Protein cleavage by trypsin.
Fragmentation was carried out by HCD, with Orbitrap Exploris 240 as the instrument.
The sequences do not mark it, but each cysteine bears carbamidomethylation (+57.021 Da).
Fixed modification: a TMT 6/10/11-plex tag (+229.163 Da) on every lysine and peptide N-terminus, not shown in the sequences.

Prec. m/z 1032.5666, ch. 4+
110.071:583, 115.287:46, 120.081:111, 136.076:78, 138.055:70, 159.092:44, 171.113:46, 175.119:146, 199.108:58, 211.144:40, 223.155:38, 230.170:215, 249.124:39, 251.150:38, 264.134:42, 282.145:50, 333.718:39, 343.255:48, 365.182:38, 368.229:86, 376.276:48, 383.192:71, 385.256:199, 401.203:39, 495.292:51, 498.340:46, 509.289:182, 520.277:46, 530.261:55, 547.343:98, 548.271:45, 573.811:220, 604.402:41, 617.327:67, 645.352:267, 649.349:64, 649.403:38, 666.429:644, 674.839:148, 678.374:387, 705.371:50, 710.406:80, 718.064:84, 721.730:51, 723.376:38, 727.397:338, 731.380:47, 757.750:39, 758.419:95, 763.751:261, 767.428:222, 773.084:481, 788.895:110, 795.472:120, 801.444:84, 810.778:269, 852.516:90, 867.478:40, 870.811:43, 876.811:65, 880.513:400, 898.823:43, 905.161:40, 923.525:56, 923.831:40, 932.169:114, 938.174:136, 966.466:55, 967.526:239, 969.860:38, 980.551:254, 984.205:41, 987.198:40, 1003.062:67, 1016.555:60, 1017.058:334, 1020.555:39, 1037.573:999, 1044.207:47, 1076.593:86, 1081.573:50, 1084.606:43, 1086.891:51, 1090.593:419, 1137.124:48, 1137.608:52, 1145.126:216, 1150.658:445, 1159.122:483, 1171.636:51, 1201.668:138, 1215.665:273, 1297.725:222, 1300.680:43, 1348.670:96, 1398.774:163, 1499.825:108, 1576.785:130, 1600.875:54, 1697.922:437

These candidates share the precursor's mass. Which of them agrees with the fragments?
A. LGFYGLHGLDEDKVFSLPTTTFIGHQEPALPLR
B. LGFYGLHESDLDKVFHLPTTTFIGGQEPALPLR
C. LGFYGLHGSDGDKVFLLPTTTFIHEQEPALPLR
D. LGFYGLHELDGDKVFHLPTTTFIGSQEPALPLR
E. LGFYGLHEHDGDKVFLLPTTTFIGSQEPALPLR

Choice B (LGFYGLHESDLDKVFHLPTTTFIGGQEPALPLR).

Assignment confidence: firm, 99%
Fragment annotation: 1037.573 y10, 666.429 y6, 110.071 immonium H, 1159.122 b16 2+, 773.084 b16 3+, 1150.658 y11, 1697.922 y16, 1090.593 b15 2+, 880.513 b6, 678.374 b14 3+, 727.397 b15 3+, 1017.058 b14 2+, 1215.665 b17 2+, 810.778 b17 3+, 645.352 b13 3+, 980.551 y9, 967.526 b13 2+, 767.428 b5, 1297.725 y12, 573.811 b8 2+, 230.170 whole tag, 385.256 y3, 509.289 b7 2+, 1398.774 y13, 674.839 b10 2+, 175.119 y1, 1576.785 b12, 795.472 y7, 120.081 immonium F, 788.895 b12 2+, 1499.825 y14, 547.343 b3, 1348.670 b10, 852.516 a6, 368.229 y3-NH3, 710.406 b4, 136.076 immonium Y, 617.327 b9 2+, 876.811 b19 3+, 199.108 internal PT, 923.525 y8, 1600.875 y15, 343.255 b1, 731.380 b11 2+, 498.340 y4, 171.113 internal GL, 548.271 internal PTTTF, 604.402 internal KVF, 211.144 internal LP, 1020.555 y10-NH3, 249.124 internal TF, 401.203 internal PTTT, 333.718 y6 2+, 251.150 internal LH, 223.155 internal LH-CO, 649.403 y6-NH3